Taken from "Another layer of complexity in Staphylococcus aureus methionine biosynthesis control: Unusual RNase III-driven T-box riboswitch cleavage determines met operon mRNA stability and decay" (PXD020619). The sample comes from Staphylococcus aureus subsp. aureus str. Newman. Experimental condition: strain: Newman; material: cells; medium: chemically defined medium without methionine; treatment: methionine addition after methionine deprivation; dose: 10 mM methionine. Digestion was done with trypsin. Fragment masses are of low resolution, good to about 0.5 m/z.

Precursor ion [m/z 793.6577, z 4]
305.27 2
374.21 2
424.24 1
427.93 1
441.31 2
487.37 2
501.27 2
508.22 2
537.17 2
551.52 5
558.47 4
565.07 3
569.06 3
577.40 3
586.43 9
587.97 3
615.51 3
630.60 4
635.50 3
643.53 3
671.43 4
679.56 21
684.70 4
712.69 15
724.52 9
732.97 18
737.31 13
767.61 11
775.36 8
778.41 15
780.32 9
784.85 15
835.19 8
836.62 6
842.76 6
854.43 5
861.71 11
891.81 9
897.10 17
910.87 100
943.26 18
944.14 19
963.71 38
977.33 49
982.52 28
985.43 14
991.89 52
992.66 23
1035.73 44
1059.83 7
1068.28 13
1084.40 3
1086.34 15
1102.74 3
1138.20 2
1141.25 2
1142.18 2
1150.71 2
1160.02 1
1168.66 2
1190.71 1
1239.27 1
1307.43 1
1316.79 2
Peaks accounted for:
y11(2+)	635.50
y15(2+)	861.71
y17(2+)	963.71
y18(2+)	991.89
y19(2+)	1035.73
y20(2+)	1086.34
y20(3+)	724.52
b8	854.43
b10	1102.74
y21-H2O(3+)	767.61
b18-H2O(2+)	943.26
Putative peptide: TVAKPIDEFTSGGFEPILTESYQADKVTK [high, 90%]
Mods: none
Molecular formula: C143H223N33O48
Calculated mass: 3170.6023 Da
Mass error: -0.2 ppm
Backbone bonds with an ion: 7 of 28
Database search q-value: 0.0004
From protein: 2-oxoglutarate dehydrogenase E1 component (odhA, A6QGW6)
Residues: 787-815
Organism: Staphylococcus aureus
Neutral mass: 3170.602 Da
Order taken from the database: T1-E8, G13-F14, E15-L18, T19-K29